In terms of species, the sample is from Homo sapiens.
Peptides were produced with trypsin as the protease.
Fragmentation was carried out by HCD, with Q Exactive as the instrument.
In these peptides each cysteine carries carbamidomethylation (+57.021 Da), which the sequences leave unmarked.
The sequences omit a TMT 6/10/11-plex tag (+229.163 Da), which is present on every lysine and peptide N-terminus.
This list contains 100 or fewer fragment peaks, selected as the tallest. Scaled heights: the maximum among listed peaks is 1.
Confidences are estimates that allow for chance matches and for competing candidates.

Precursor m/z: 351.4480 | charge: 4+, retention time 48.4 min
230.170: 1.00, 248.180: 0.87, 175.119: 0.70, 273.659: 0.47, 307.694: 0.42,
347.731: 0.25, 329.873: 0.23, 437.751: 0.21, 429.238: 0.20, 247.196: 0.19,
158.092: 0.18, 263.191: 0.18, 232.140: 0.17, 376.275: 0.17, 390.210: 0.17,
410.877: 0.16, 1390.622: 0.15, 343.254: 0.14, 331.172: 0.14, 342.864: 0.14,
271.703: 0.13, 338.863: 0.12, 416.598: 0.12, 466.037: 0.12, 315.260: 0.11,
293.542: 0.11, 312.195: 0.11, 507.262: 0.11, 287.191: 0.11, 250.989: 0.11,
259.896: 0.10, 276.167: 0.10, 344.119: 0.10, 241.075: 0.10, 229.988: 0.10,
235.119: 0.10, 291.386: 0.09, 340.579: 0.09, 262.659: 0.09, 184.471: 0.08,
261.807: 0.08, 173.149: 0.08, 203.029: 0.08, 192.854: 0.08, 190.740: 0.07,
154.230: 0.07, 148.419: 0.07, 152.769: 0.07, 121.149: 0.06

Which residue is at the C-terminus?
Arginine [R].

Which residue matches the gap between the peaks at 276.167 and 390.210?
The two peaks differ by 114.043; this matches asparagine (N), residue mass 114.043.

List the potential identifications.
IRDQDRNTR
ID confidence: near certain
Competing matches: none in contention

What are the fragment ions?
158.09 is y1-NH3 | 175.12 is y1 | 230.17 is whole tag | 273.66 is y4²⁺ | 276.17 is y2 | 307.69 is b3²⁺ | 315.26 is a1 | 331.17 is y5²⁺ | 343.25 is b1 | 390.21 is y3 | 429.24 is b5²⁺